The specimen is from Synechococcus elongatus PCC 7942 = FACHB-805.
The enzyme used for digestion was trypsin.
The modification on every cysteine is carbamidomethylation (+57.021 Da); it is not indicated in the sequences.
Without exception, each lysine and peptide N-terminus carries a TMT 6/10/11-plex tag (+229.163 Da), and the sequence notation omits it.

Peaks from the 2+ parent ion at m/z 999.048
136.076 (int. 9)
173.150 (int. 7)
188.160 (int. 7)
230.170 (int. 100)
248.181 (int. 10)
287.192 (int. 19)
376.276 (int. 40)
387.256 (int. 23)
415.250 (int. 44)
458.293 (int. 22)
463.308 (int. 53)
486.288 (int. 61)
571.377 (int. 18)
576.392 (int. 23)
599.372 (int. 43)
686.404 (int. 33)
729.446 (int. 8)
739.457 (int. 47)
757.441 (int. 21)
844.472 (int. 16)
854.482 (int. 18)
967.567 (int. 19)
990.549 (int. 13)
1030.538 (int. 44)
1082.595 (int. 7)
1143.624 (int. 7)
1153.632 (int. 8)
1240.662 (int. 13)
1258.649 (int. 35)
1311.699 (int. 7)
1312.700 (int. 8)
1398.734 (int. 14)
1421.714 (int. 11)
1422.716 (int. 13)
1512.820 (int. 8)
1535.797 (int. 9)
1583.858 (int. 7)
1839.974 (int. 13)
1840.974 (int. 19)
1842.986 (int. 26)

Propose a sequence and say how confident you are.
- GQALSASADIDYLSK (confidence 99%)

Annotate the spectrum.
136.076 immonium Y, 230.170 cleaved tag, 287.192 b1, 376.276 y1, 387.256 a2, 415.250 b2, 458.293 a3, 463.308 y2, 486.288 b3, 571.377 a4, 576.392 y3, 599.372 b4, 686.404 b5, 729.446 a6, 739.457 y4, 757.441 b6, 844.472 b7, 854.482 y5, 967.567 y6, 1030.538 b9, 1082.595 y7, 1143.624 b10, 1153.632 y8, 1240.662 y9, 1258.649 b11, 1311.699 y10, 1312.700 y10 13C, 1398.734 y11, 1421.714 b12, 1422.716 b12 13C

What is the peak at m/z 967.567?
m/z 967.567 = y6; the last 6 residues (IDYLSK), charge 1+.

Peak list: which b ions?
b1, b2, b3, b4, b5, b6, b7, b9, b10, b11 and b12.

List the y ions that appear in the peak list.
y1, y2, y3, y4, y5, y6, y7, y8, y9, y10 and y11.